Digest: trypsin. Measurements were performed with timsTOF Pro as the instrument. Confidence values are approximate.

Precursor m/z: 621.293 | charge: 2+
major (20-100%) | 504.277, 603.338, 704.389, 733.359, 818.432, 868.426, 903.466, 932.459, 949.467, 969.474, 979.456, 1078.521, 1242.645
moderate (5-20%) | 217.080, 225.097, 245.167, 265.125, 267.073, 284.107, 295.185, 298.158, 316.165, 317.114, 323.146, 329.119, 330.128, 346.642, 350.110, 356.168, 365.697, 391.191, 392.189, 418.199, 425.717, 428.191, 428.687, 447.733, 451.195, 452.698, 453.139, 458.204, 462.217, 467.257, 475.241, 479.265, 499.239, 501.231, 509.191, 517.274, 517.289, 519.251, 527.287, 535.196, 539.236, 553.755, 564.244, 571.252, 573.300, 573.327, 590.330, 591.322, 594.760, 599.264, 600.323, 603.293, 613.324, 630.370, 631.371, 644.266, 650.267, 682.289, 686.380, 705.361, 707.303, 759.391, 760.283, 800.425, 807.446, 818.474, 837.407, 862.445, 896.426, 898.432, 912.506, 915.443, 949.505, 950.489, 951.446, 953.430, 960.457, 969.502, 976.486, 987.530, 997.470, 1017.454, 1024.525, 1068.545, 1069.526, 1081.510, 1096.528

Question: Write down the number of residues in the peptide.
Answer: Peptide length = 10 residues.

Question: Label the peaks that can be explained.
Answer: 391.191 = y3, 475.241 = y8++, 504.277 = y4, 603.338 = y5, 686.380 = y6-H2O, 704.389 = y6, 800.425 = y7-H2O, 818.432 = y7, 932.459 = y8-NH3, 949.467 = y8, 1078.521 = y9

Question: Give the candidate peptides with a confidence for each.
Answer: YEMNTVLSER 99%

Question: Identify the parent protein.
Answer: Complement C3-like (LOC116058019, A0A8C9YVH1, Sander lucioperca), residues 1416 to 1425; number of other genes with the same peptide: 12.